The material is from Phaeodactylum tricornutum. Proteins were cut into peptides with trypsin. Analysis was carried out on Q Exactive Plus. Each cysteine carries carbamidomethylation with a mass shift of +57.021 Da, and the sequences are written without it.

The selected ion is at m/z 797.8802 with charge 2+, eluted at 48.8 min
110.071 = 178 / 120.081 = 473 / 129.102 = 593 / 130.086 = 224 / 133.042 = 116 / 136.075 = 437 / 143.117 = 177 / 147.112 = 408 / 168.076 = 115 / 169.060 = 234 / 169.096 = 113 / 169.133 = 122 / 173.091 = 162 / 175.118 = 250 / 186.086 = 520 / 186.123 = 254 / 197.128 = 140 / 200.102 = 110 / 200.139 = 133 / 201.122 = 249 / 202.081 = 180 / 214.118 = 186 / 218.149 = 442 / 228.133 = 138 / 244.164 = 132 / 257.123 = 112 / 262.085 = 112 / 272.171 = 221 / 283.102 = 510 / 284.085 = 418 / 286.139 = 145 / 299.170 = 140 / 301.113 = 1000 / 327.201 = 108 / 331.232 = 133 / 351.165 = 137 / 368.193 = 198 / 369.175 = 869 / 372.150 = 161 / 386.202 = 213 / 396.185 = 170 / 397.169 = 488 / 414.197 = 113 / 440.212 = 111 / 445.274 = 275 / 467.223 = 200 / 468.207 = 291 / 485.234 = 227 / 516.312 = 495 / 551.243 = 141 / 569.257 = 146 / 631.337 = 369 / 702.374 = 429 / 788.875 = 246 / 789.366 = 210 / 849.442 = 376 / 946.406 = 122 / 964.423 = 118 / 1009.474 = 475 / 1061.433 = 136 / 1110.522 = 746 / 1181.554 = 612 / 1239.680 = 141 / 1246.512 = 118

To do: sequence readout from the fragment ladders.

The precursor ion (m/z 797.8802, charge 2+) has a neutral mass of 1593.746 Da.

Starting from water plus a proton (19.018), the y series reads from the C-terminus:
y1 147.112: +128.094 = K
y2 218.149: +71.037 = A
y3 331.232: +113.083 = L/I
y4 445.274: +114.042 = N
y5 516.312: +71.038 = A
y6 631.337: +115.025 = D
y7 702.374: +71.037 = A
y8 849.442: +147.068 = F
y9 1009.474: +160.032 = C(+57.02)
y10 1110.522: +101.048 = T
y11 1181.554: +71.032 = A
MH+ exceeds the last y ion by 413.20, corresponding to residues left unassigned

Starting from a proton (1.007), the b series reads from the N-terminus:
b2 186.086: +185.079 = a mass that would fit A + N, or G + Q
b3 301.113: +115.027 = D
b4 414.197: +113.084 = L/I
b5 485.234: +71.037 = A
b ion 964.423: +479.189 = residues left unassigned

These steps get as far as [185.079 Da]DLATCFADANLAK, leaving the gaps open. L stands for leucine or isoleucine, which have the same mass.

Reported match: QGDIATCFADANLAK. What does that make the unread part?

- QG: calculated 185.080, observed 185.079
The whole peptide comes to 1593.746 Da, against 1593.746 measured.

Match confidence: 99%
Assignments:
147.11,y(1)
218.15,y(2)
331.23,y(3)
445.27,y(4)
516.31,y(5)
631.34,y(6)
702.37,y(7)
849.44,y(8)
1009.47,y(9)
1110.52,y(10)
1181.55,y(11)
186.09,b(2)
301.11,b(3)
414.20,b(4)
485.23,b(5)
964.42,b(9)
129.10,y(1)-18
130.09,y(1)-17
200.14,y(2)-18
201.12,y(2)-17
168.08,b(2)-18
169.06,b(2)-17
283.10,b(3)-18
284.09,b(3)-17
396.19,b(4)-18
397.17,b(4)-17
467.22,b(5)-18
468.21,b(5)-17
569.26,b(6)-17
946.41,b(9)-18
1061.43,b(10)-18
1246.51,b(12)-18
386.20,a(4)
788.88,parent-18^2
789.37,parent-17^2
173.09,int. AT
228.13,int. NL
262.09,int. TC
286.14,int. GDI
299.17,int. ANL
372.15,int. ADAN
120.08,F immonium
133.04,C(cam) immonium